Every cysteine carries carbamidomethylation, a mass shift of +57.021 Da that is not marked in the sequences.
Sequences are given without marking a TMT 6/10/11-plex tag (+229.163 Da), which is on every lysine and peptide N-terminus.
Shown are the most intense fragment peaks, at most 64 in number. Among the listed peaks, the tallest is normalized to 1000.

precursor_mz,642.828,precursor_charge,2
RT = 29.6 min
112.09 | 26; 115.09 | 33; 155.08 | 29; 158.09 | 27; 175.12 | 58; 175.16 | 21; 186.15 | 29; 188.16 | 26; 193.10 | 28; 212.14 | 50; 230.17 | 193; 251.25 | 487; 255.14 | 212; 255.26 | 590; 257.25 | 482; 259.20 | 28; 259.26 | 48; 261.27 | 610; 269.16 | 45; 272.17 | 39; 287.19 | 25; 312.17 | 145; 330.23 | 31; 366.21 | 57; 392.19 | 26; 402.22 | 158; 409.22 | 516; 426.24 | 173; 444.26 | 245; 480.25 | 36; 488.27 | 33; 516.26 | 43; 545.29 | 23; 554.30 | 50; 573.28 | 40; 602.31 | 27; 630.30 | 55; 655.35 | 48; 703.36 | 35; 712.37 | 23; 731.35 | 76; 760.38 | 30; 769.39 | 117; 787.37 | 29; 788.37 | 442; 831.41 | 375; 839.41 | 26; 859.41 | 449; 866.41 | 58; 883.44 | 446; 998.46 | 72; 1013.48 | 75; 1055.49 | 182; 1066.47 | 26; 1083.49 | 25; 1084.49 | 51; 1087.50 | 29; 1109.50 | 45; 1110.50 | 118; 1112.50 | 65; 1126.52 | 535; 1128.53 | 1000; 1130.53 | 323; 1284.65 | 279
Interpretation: GDNGGTGAPGPR 0.99
Modified residues: only the fixed ones | Theoretical neutral mass: 1283.6421 Da | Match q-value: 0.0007 | Protein: Uncharacterized protein (MGAL_10B003274, A0A8B6EZW5) | Organism: Mytilus galloprovincialis | Order not shown by the fragments: P9-G10
Peak labels: y4-NH3 409.22; b8 859.41; y10 883.44; b7 788.37; a8 831.41; precursor 1284.65; y2-NH3 255.14; intact tag 230.17; y4 426.24; b2 402.22; y3-NH3 312.17; y9 769.39; b6 731.35; b10 1013.48; y11 998.46; y1 175.12; y10-NH3 866.41; b5 630.30; y6 554.30; y7 655.35; b3 516.26; b4 573.28; y2 272.17; y5-NH3 480.25; a6 703.36; a3 488.27; a7 760.38; a1 259.20; y1-NH3 158.09; a5 602.31; Imm-R-NH3 112.09; b1 287.19; y8 712.37; a4 545.29

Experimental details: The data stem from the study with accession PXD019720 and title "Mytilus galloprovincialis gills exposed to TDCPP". organism=Mytilus galloprovincialis. The sample: run type: fraction series; material: gills; mixed conditions: control, solvent control (acetone) and TDCPP 10 µg/L at 7 and 28 days; extract: high pH reversed-phase peptide fraction; fraction: fraction 1. Enzyme: trypsin. Spectra from LTQ Orbitrap Elite.